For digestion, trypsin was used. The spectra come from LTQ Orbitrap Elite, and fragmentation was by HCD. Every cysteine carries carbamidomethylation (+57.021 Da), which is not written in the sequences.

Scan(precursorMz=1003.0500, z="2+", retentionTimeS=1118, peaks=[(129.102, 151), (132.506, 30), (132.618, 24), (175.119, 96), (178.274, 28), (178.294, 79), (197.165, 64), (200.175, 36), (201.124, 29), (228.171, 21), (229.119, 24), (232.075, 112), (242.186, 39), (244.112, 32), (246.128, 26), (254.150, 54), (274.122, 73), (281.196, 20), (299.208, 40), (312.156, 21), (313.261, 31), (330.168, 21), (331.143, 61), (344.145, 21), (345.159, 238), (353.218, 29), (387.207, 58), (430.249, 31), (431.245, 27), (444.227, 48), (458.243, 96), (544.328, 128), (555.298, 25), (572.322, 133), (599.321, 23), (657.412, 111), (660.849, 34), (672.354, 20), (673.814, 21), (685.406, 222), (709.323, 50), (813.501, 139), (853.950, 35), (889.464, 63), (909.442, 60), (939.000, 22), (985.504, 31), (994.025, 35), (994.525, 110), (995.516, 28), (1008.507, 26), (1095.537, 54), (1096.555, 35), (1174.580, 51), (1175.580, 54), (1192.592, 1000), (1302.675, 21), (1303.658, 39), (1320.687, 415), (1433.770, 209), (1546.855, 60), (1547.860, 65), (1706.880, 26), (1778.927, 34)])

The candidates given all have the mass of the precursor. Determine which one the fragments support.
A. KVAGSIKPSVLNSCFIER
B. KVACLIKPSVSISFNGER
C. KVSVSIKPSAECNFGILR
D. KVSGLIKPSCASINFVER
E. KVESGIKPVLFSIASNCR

Candidate B: KVACLIKPSVSISFNGER.

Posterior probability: 0.99
Fragment annotation: y1 at 175.119 | a2 at 200.175 | int SI at 201.124 | b2 at 228.171 | int AC at 232.075 | int IK at 242.186 | int CL-CO at 246.128 | int CL at 274.122 | b3-H2O at 281.196 | b3 at 299.208 | int VAC at 331.143 | int ACL at 345.159 | int CLI at 387.207 | int VACL at 444.227 | int ACLI at 458.243 | a5 at 544.328 | b5-NH3 at 555.298 | b5 at 572.322 | a6 at 657.412 | y12^2+ at 660.849 | b6 at 685.406 | y6 at 709.323 | b7 at 813.501 | y15^2+ at 853.950 | y16^2+ at 889.464 | y8 at 909.442 | y17^2+ at 939.000 | p-NH3^2+ at 994.525 | y9 at 1008.507 | y10 at 1095.537 | y11-H2O at 1174.580 | y11-H2O 13C at 1175.580 | y11 at 1192.592 | y12-H2O at 1302.675 | y12-NH3 at 1303.658 | y12 at 1320.687 | y13 at 1433.770 | y14 at 1546.855 | y14 13C at 1547.860 | y15 at 1706.880